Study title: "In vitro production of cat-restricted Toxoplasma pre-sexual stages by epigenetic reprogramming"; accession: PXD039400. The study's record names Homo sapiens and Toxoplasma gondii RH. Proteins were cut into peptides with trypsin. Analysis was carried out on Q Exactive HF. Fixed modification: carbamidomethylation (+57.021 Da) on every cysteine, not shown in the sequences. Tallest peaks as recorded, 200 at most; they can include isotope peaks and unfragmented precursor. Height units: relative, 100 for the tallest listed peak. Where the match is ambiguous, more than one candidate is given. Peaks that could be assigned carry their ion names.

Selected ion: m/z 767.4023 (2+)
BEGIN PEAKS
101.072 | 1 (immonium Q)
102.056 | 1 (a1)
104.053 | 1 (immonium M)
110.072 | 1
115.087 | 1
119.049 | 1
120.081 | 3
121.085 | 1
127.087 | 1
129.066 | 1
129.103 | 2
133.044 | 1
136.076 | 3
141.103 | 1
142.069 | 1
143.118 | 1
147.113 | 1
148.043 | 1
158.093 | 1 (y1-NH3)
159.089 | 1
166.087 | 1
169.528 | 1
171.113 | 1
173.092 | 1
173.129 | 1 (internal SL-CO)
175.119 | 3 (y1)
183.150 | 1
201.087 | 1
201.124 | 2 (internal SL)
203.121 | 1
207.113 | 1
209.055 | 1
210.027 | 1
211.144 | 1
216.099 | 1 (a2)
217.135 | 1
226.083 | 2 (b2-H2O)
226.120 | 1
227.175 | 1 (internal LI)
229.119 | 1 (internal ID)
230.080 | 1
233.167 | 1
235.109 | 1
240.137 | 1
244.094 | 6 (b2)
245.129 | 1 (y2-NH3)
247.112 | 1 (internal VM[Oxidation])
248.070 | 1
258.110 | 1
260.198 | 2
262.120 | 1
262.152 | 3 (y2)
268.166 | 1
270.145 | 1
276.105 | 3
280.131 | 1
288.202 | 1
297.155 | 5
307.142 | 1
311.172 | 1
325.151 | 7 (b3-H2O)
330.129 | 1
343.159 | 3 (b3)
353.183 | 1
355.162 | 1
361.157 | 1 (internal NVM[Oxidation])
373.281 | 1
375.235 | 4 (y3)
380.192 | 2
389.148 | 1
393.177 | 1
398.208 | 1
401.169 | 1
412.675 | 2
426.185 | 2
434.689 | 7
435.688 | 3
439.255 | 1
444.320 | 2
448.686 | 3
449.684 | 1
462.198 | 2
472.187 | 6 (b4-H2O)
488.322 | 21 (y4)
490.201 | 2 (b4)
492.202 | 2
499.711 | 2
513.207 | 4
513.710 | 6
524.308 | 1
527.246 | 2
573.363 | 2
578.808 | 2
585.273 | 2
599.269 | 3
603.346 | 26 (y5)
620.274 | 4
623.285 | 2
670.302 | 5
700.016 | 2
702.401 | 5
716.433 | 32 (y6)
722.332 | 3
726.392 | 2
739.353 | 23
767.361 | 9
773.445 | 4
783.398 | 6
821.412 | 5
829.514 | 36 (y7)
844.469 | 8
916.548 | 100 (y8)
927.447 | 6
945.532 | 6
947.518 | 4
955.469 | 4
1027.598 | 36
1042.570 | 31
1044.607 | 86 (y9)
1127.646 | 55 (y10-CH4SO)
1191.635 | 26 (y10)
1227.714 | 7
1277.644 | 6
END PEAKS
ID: ENVM[Oxidation]QSLIDLLSR [very high, 99%]
Modified residues: oxidation on M4
Calculated monoisotopic mass: 1532.7868 Da
Share of listed intensity explained: 61%
Bond coverage: 11 of 12
Protein: Exportin, putative (BN1205_002330, B9QCZ2)
Position in protein: 1021-1033
Protein's organism: Toxoplasma gondii
Order not fixed by the main ion series: E1-N2